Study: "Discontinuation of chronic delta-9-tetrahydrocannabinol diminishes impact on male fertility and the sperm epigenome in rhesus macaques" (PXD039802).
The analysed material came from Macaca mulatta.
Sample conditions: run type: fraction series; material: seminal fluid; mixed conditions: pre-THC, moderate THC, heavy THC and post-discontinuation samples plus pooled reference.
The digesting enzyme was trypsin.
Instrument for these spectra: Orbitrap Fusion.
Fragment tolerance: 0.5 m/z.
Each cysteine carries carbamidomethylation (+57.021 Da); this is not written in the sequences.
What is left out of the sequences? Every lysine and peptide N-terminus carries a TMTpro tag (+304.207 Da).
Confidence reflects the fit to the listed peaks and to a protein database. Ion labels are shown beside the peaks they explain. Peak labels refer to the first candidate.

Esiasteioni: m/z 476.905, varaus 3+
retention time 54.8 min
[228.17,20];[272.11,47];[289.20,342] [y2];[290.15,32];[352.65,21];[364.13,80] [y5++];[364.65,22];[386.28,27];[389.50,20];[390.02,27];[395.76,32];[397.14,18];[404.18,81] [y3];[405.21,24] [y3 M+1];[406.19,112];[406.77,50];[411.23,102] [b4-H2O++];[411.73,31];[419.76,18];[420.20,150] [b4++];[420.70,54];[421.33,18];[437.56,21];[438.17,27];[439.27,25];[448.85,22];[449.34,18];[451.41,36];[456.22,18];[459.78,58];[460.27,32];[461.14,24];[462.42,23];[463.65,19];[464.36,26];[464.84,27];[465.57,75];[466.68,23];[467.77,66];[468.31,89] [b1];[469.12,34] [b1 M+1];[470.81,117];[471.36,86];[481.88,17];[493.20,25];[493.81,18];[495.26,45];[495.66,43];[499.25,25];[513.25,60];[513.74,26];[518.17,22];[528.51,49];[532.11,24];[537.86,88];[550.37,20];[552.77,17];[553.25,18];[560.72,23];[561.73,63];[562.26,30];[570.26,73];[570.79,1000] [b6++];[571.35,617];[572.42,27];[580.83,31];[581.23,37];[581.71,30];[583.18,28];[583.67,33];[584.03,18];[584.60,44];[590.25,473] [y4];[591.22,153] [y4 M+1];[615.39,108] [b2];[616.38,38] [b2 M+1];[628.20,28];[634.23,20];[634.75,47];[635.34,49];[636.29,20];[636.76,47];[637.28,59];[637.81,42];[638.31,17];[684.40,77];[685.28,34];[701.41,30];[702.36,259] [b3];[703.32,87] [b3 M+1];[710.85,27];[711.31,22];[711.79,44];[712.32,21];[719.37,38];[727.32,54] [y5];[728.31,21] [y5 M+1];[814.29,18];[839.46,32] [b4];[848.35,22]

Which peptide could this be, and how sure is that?
YFSHWDNR
P(correct): 99%